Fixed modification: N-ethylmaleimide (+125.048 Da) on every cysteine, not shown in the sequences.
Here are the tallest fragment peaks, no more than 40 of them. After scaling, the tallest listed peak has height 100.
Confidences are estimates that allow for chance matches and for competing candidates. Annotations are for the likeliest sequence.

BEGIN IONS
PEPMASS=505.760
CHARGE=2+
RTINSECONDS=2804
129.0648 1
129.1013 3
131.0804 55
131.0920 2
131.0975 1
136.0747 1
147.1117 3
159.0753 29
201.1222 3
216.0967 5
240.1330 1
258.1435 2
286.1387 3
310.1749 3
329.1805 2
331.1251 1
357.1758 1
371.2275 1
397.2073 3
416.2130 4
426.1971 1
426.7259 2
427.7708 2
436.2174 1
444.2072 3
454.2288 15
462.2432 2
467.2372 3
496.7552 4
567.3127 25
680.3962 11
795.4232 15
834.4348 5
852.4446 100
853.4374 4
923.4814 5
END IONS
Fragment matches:
- y1, 147.1117
- y2, 310.1749
- y3, 397.2073
- y4, 454.2288
- y5, 567.3127
- y6, 680.3962
- y7, 795.4232
- y8, 852.4446
- y8^2, 426.7259
- y9, 923.4814
- y9^2, 462.2432
- b2, 159.0753
- b3, 216.0967
- b4, 331.1251
- b5, 444.2072
- y1-18, 129.1013
- y4-18, 436.2174
- y8-18, 834.4348
- b5-18, 426.1971
- a2, 131.0804
- a5, 416.2130
- precursor-18^2, 496.7552
- int AG, 129.0648
- int LGS-18, 240.1330
- int LGS, 258.1435
- int GN(deam)L, 286.1387
- int AGN(deam)L, 357.1758
- int LLGS, 371.2275
- Y immonium, 136.0747
Best match: SAGN(deam)LLGSYK, 99%
PTMs: deamidation on N4
Molecular formula: C44H71N11O16
Theoretical neutral mass: 1009.5080 Da
Explained intensity: 95%
Bond coverage: 9 of 9
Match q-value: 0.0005
Measured neutral mass: 1009.505 Da

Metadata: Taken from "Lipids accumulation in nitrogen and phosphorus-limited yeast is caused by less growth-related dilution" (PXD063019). Organisms in this study: Yarrowia lipolytica and Rhodotorula toruloides. Conditions of this sample: strain: IFO0880; material: cells; method: label-free data-dependent acquisition, Orbitrap Fusion Lumos. Enzyme used for proteolysis: trypsin. Fragmentation used: HCD.